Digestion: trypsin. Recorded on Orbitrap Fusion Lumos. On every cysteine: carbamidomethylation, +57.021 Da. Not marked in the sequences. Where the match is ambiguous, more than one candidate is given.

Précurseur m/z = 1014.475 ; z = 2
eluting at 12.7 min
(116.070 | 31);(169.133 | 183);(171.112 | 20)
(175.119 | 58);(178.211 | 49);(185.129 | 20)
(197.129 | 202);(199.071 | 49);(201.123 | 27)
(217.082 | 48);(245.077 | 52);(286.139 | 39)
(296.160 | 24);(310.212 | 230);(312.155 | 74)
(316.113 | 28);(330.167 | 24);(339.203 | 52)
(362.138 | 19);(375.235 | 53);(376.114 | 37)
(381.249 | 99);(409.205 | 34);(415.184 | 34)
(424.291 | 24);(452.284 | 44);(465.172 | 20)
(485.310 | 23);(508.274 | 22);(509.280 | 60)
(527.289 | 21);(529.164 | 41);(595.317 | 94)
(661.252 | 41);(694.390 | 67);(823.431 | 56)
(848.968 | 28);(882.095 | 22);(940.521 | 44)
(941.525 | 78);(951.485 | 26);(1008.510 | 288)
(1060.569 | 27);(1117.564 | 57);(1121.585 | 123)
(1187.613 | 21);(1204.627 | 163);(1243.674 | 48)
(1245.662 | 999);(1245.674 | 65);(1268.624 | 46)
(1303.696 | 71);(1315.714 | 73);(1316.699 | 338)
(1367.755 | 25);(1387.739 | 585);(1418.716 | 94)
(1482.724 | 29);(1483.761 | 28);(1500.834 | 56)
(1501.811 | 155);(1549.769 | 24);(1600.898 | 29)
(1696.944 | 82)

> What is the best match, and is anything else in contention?
VADEMDVM[+15.9949]LGQEVGYSIR, probability 99%

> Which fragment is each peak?
175.119,y1+
375.235,y3+
595.317,y5+
694.390,y6+
823.431,y7+
951.485,y8+
1008.510,y9+
1121.585,y10+
1268.624,y11+
1482.724,y13+
171.112,b2+
286.139,b3+
415.184,b4+
661.252,b6+
1204.627,y11-CH4SO+
1303.696,y12-CH4SO+
1418.716,y13-CH4SO+
1549.769,y14-CH4SO+